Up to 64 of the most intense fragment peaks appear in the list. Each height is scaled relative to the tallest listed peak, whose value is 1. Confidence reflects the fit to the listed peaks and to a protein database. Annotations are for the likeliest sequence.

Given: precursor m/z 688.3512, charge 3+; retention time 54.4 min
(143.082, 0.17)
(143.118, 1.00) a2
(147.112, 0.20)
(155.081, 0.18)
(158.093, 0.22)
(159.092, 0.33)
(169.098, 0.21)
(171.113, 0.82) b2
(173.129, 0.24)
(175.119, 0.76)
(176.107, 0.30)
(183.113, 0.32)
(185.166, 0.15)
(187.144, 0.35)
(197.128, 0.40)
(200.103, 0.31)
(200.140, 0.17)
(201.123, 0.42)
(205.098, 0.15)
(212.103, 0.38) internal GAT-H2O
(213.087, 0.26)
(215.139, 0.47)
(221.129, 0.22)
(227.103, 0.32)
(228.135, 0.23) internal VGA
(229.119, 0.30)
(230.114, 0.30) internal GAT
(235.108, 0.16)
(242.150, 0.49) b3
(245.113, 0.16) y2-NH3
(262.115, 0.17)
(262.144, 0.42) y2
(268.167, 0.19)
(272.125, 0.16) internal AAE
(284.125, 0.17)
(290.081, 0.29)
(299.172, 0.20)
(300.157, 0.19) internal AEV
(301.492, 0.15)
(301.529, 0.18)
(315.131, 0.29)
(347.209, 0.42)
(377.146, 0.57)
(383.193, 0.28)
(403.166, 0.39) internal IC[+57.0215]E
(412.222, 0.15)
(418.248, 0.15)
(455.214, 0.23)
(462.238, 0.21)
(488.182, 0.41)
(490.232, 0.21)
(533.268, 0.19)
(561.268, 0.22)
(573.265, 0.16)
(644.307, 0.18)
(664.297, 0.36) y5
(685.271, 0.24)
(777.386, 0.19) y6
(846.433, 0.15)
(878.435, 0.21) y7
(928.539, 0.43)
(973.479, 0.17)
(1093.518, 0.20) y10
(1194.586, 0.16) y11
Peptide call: GLAAEVGASLTSGATIC[+57.0215]EIKD
Assignment confidence: probable
Molecular formula: C86H147N23O33S | Monoisotopic mass: 2062.0252 Da | Precursor error: +3.2 ppm | Measured neutral mass: 2062.032 Da

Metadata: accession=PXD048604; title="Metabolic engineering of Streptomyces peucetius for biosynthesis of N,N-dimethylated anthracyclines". The sample was obtained from Streptomyces peucetius subsp. caesius. Protease used: trypsin. Spectra were recorded on Q Exactive HF using HCD fragmentation.